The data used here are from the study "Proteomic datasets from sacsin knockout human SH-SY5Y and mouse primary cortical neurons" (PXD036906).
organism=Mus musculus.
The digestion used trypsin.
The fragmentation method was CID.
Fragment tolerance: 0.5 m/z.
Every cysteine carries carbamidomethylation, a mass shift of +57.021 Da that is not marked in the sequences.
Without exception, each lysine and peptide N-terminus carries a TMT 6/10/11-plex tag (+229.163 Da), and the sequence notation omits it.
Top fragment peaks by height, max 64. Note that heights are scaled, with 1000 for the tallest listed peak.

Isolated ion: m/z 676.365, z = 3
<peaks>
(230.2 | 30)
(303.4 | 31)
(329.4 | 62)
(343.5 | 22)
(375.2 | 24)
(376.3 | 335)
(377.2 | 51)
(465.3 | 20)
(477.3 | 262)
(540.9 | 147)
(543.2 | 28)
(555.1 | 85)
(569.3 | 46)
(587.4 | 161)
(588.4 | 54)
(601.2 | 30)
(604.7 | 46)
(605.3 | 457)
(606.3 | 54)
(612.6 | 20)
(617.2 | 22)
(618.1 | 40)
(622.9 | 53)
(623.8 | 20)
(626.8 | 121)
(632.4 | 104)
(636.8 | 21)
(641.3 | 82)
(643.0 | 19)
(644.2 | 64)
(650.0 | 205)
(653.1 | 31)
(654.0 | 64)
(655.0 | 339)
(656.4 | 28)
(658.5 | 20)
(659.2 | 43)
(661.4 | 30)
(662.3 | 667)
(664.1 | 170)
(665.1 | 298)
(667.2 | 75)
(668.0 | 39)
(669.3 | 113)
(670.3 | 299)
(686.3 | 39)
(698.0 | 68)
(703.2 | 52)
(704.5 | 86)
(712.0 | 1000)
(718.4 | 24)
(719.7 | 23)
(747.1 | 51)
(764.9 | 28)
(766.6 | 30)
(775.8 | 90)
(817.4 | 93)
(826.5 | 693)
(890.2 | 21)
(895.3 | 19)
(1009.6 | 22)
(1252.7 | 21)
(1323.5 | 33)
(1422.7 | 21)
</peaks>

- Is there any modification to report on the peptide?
  No, none to report.

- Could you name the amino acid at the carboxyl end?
  Lysine, K.

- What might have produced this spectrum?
  VPEPNENAGDAVQTK
Certainty: almost certain

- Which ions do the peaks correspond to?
  303.4  y3(2+)
329.4  b1
376.3  y1
377.2  y1+i
477.3  y2
540.9  b8(2+)
555.1  b3
569.3  b9(2+)
587.4  y3-H2O
605.3  y3
606.3  y3+i
626.8  b10(2+)
662.3  b11(2+)
670.3  precursor-H2O(3+)
686.3  y4-H2O
704.5  y4
712.0  b12(2+)
766.6  b5
775.8  b13(2+) or y5
817.4  b14-H2O(2+)
826.5  b14(2+)
1009.6  b7
1252.7  b10
1323.5  b11
1422.7  b12

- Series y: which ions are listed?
  y1, y2, y3 and y4.

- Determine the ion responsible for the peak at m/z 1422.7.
  Assignment for m/z 1422.7: b12, i.e. the first 12 residues (VPEPNENAGDAV), charge 1+.

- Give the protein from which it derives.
  Pogo transposable element with ZNF domain (Pogz, Q8BZH4), residues 447 to 461.

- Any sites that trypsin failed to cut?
  Zero missed sites.